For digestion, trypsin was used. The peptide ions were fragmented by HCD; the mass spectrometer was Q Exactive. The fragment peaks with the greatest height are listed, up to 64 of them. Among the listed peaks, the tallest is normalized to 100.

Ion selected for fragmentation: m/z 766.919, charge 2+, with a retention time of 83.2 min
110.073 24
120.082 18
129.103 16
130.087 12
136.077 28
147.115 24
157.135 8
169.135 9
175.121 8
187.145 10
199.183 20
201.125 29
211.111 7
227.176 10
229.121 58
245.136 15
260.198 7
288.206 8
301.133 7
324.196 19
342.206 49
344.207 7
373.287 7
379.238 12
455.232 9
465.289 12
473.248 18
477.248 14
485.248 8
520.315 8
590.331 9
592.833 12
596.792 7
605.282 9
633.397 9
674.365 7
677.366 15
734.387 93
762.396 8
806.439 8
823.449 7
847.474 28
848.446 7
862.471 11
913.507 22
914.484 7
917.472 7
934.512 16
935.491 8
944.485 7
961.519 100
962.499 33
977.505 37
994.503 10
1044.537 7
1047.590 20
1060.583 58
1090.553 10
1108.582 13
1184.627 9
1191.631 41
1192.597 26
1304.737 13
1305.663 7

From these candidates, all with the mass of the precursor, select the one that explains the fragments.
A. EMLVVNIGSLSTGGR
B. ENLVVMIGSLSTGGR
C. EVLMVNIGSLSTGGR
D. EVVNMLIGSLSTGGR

The answer is C. Matched b and y ion counts: 9 for A, 6 for B, 12 for C and 7 for D.

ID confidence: confident
Assigned peaks:
175.121 y1
201.125 a2
211.111 b2-H2O
229.121 b2
245.136 internal LM
324.196 b3-H2O
342.206 b3
344.207 internal VLM
473.248 b4
477.248 y5
590.331 y6
677.366 y7
734.387 y8
847.474 y9
944.485 y10-NH3
961.519 y10
1060.583 y11
1191.631 y12